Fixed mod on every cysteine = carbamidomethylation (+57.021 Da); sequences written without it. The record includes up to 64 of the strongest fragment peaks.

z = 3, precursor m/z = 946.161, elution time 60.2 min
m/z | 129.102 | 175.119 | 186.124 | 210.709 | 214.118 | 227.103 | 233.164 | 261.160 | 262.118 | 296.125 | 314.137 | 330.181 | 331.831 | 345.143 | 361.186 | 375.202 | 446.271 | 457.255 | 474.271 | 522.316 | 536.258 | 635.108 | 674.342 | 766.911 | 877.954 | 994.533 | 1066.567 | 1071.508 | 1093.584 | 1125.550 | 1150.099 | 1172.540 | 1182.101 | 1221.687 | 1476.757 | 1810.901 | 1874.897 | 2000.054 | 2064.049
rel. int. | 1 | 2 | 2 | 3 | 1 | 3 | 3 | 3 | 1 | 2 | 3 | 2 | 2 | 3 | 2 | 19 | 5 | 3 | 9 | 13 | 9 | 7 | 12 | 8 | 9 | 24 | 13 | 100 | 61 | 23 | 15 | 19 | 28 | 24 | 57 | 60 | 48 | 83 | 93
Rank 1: IFNVLGEPVDNM[Oxidation]GNVKVEETLPIHR, probable, 90%
Chemical formula: C125H202N34O39S | Calculated mass: 2835.4589 Da | Intensity explained: 55% | Observed mass: 2835.461 Da | Order taken from the database: I1-F2, G6-E7, P8-V15, E18-L21, P22-H24
Identified fragments: y1 (175.12) | y4 (522.32) | y8 (994.53) | y9 (1093.58) | y10 (1221.69) | y18 (2064.05) | y20++ (1125.55) | y21++ (1182.10) | b2 (261.16) | b3 (375.20) | b4 (474.27) | y18-CH4SO (2000.05) | y21-CH4SO++ (1150.10) | b10-H2O (1066.57) | a2 (233.16) | internal NV-CO (186.12) | internal NV (214.12) | internal EP (227.10) | internal FN (262.12) | internal FNV (361.19)

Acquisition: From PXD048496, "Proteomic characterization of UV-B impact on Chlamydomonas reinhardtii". Organism(s): Chlamydomonas reinhardtii. Sample details: material: cells, membrane-enriched pellet; treatment: UV-B; time: 16 h; medium: High Salt Medium. Cleaved with trypsin. Data were collected on Q Exactive HF.